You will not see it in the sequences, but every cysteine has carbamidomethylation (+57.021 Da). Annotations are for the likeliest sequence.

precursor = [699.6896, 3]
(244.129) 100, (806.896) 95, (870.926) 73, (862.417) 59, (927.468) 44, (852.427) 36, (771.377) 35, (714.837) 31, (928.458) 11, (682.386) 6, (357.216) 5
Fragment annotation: b3+ 244.13; y14++ 806.90; y15++ 870.93; y15-NH3++ 862.42; y16++ 927.47; y7+ 852.43; y13++ 771.38; y12++ 714.84; b4+ 357.22
Sequence: SGVIQAISSHHQPHERDAK
Reliability: probable
Precursor mass error: -2.0 ppm | Bond coverage: 6 of 18 | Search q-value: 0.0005 | Order not shown by the fragments: S1-V3, S8-Q12, P13-K19

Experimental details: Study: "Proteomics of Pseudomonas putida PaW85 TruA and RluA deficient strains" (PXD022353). Sample origin: Pseudomonas putida KT2440. Sample conditions: strain: PaW85 (KT2440 isogenic); material: whole cells; genotype: rluA deletion; medium: M9 glucose + casamino acids; time: mid-log phase. Proteolytic enzyme: trypsin. Spectrometer: LTQ Orbitrap XL.